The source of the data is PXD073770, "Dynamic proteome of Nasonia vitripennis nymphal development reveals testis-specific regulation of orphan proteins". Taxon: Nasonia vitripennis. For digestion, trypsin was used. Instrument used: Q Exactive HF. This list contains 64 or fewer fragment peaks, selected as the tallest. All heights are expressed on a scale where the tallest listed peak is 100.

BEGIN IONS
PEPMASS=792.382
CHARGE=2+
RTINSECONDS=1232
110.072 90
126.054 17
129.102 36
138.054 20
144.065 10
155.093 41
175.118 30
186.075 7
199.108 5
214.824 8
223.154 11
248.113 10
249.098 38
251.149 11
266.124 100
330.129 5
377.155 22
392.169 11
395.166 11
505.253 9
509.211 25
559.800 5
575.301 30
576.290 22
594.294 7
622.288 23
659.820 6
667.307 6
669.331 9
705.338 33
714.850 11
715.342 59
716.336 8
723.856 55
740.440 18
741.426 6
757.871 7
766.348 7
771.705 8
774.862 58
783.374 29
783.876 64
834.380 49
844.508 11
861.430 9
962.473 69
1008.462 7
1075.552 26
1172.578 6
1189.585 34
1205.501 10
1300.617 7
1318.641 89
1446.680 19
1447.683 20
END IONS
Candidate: HQENIKEEALGC(+57.02)R - confident
Molecular formula: C64H106N22O23S
Calculated monoisotopic mass: 1582.7522 Da
Share of listed intensity explained: 74%
Bonds covered: 11 of 12
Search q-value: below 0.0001
Precursor neutral mass: 1582.749 Da
Stretches of unproven order: G11-C12
Labelled peaks:
* 110.072 = imm. H
* 175.118 = y1
* 248.113 = b2-H2O
* 249.098 = b2-NH3
* 266.124 = b2
* 330.129 = EEA internal
* 377.155 = b3-H2O
* 392.169 = y3
* 395.166 = b3
* 505.253 = y4
* 509.211 = b4
* 576.290 = y5
* 594.294 = a5
* 622.288 = b5
* 659.820 = y11²⁺
* 705.338 = y6
* 714.850 = y12-H2O²⁺
* 715.342 = y12-NH3²⁺
* 723.856 = y12²⁺
* 783.374 = precursor-H2O²⁺
* 783.876 = precursor-NH3²⁺
* 834.380 = y7
* 861.430 = b7-H2O
* 962.473 = y8
* 1008.462 = b8
* 1075.552 = y9
* 1172.578 = y10-NH3
* 1189.585 = y10
* 1300.617 = y11-H2O
* 1318.641 = y11
* 1446.680 = y12
* 1447.683 = y12 iso1